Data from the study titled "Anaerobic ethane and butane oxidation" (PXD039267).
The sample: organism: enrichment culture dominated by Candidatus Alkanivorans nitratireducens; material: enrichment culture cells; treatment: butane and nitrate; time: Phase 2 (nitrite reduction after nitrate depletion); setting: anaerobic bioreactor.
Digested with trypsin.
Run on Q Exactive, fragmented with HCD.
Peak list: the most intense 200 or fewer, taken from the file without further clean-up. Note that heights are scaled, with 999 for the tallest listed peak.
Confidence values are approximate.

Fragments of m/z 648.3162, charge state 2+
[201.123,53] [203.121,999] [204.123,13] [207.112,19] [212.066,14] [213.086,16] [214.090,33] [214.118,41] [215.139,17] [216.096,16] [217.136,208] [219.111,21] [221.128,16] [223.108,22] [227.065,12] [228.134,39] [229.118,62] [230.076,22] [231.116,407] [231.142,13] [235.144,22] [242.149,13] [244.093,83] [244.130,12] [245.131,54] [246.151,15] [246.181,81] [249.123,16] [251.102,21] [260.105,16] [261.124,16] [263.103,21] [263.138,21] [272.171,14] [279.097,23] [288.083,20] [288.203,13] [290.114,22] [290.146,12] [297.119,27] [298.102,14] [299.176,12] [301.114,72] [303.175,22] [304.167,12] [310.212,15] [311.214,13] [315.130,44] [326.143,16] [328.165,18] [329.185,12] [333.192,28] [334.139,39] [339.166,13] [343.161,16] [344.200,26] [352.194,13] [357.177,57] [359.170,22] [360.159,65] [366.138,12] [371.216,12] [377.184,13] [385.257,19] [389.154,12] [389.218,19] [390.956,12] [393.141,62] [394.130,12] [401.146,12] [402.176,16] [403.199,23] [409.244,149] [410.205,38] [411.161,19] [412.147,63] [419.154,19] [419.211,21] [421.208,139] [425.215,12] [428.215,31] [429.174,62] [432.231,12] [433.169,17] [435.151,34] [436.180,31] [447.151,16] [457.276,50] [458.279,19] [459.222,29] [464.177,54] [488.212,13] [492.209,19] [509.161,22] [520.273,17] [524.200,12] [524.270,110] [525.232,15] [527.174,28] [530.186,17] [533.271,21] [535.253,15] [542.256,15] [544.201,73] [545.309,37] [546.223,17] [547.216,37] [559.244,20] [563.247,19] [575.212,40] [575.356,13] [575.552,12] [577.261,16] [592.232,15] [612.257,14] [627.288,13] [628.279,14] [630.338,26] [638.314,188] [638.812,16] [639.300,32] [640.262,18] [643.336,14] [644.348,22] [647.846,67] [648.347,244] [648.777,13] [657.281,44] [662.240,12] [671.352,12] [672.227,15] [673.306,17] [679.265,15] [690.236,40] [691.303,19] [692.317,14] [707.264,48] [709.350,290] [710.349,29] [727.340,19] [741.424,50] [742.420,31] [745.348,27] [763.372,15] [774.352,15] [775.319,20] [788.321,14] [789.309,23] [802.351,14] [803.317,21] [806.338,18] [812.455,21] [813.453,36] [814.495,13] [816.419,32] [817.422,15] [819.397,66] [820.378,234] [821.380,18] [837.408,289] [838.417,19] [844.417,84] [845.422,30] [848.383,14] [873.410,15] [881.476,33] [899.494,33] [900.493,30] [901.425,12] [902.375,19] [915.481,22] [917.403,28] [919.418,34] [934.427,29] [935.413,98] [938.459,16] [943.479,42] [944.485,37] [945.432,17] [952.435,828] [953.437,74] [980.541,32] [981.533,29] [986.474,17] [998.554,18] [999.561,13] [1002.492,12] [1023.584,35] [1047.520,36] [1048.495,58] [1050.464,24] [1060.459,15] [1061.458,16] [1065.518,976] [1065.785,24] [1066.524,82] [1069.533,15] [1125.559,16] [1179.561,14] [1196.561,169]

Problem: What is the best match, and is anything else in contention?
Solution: VMLDQANDYVK
Assignment confidence: near certain
Other possibilities: nothing close

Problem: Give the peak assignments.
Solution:
y2	246.181
y3	409.244
y4	524.270
y5	638.314
y6	709.350
y7	837.408
y7^2	419.211
y8	952.435
y9	1065.518
y10	1196.561
b2	231.116
b3	344.200
b4	459.222
y6-17	692.317
y7-18	819.397
y7-17	820.378
y7-18^2	410.205
y8-18	934.427
y8-17	935.413
y9-17	1048.495
a2	203.121
internal-LD-28	201.123
internal-DQ-28	216.096
internal-ML-28	217.136
internal-LD	229.118
internal-ND	230.076
internal-YV-28	235.144
internal-DQ	244.093
internal-ML	245.131
internal-DY-28	251.102
internal-YV	263.138
internal-DY	279.097
internal-AND	301.114
internal-DQA	315.130
internal-LDQ	357.177
internal-MLD	360.159
internal-NDY	393.141
internal-LDQA	428.215
internal-DQAN	429.174
internal-ANDY	464.177
internal-NDYV	492.209
a2 iso1	204.123
y6 iso1	710.349
y7-17 iso1	821.380
y7 iso1	838.417
y8 iso1	953.437
y9 iso1	1066.524

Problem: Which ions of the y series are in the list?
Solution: y2, y3, y4, y5, y6, y7, y8, y9 and y10.

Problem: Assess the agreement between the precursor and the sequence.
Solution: That is an error of -3.8 ppm, since the calculated m/z is 648.3186.

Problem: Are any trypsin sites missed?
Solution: No missed cleavages.

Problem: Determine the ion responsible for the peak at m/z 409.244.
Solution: The annotation at m/z 409.244 is y3, which stands for the last 3 residues (YVK), charge 1+.